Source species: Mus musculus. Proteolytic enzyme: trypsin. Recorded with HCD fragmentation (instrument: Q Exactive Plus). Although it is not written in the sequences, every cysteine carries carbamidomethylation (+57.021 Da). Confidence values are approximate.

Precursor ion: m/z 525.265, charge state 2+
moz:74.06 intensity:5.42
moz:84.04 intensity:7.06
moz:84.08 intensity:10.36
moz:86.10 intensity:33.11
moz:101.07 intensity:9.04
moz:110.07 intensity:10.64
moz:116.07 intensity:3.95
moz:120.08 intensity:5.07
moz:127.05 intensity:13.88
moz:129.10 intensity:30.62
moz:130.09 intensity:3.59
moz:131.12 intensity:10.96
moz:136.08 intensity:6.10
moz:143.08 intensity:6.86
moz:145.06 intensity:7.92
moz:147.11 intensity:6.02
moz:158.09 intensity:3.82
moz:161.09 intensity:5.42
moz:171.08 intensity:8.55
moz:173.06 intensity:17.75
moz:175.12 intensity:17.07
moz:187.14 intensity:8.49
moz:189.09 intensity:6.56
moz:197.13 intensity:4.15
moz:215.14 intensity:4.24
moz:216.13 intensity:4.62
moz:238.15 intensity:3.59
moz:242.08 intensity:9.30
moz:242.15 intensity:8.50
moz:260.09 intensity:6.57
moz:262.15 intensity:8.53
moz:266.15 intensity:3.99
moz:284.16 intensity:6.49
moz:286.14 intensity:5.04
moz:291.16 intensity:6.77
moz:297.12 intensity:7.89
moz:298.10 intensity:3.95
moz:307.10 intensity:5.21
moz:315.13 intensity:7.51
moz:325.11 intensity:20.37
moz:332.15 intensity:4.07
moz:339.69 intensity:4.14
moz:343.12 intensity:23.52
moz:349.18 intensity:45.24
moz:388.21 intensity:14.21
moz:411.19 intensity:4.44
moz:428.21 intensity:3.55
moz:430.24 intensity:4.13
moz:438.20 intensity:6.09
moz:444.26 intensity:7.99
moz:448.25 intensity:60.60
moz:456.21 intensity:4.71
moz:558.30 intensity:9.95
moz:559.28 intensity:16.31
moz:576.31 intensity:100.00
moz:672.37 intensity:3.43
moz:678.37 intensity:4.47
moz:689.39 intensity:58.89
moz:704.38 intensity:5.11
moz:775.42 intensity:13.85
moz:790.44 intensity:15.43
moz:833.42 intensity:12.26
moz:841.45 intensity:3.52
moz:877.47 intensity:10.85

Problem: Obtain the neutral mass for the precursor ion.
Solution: 1048.515 Da; that is (m/z − 1.00728) times 2.

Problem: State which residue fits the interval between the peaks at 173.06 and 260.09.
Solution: Gap: 87.03 | Match: serine (S) | Residue mass: 87.03

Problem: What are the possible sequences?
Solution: GDSTLQVSSR
Est. probability: 99%

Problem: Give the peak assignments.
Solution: immonium T = 74.06 | immonium Q-NH3 = 84.04 | immonium L/I = 86.10 | immonium Q = 101.07 | a2 = 145.06 | y1-NH3 = 158.09 | internal-ST-CO = 161.09 | internal-ST-H2O = 171.08 | b2 = 173.06 | y1 = 175.12 | internal-TL-CO = 187.14 | internal-ST = 189.09 | internal-TL-H2O = 197.13 | internal-TL = 215.14 | b3-H2O = 242.08 | internal-LQ = 242.15 | b3 = 260.09 | y2 = 262.15 | y3-NH3 = 332.15 | b4-H2O = 343.12 | y3 = 349.18 | y4-H2O = 430.24 | y4 = 448.25 | b5-H2O = 456.21 | y5-H2O = 558.30 | y5-NH3 = 559.28 | y5 = 576.31 | y6-NH3 = 672.37 | y6 = 689.39 | y7 = 790.44 | y8 = 877.47

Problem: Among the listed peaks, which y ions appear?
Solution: y1, y2, y3, y4, y5, y6, y7 and y8.

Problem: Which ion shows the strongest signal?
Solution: That peak, m/z 576.31, is y5: the last 5 residues (QVSSR), charge 1+.